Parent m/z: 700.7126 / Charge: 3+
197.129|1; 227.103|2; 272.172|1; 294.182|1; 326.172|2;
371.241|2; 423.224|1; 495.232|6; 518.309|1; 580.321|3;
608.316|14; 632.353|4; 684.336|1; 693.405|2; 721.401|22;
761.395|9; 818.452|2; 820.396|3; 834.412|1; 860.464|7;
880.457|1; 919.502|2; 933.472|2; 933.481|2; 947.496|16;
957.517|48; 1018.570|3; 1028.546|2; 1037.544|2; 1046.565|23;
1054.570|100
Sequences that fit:
- TQQHILPEVPPVENFPVR 99%
Monoisotopic mass: 2099.1164 Da
Precursor error: -0.2 ppm
Explained intensity: 96%
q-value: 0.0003
From protein: Transcription initiation factor TFIID subunit 14 (TAF14, P35189)
Position in protein: 13-30
Species: Saccharomyces cerevisiae
Order taken from the database: T1-H4, P16-R18
What each peak is:
197.129|1 internal-VP; 227.103|2 internal-PE; 272.172|1 unknown; 294.182|1 internal-VPP; 326.172|2 internal-PEV;
371.241|2 y(3); 423.224|1 internal-PEVP; 495.232|6 b(4); 518.309|1 y(4); 580.321|3 a(5);
608.316|14 b(5); 632.353|4 y(5); 684.336|1 internal-PPVENF; 693.405|2 a(6); 721.401|22 b(6);
761.395|9 y(6); 818.452|2 b(7); 820.396|3 unknown; 834.412|1 unknown; 860.464|7 y(7);
880.457|1 unknown; 919.502|2 a(8); 933.472|2 unknown; 933.481|2 unknown; 947.496|16 b(8);
957.517|48 y(8); 1018.570|3 a(9); 1028.546|2 b(9)-H2O; 1037.544|2 y(9)-NH3; 1046.565|23 b(9);
1054.570|100 y(9)

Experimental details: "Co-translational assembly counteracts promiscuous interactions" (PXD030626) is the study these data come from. The sample was prepared from Saccharomyces cerevisiae. Experimental condition: material: affinity pull-down eluate. The protein sample was treated with trypsin for digestion. Data were collected on Orbitrap Fusion Lumos. Fragments with a clear isotope pattern were recalculated as singly charged ions.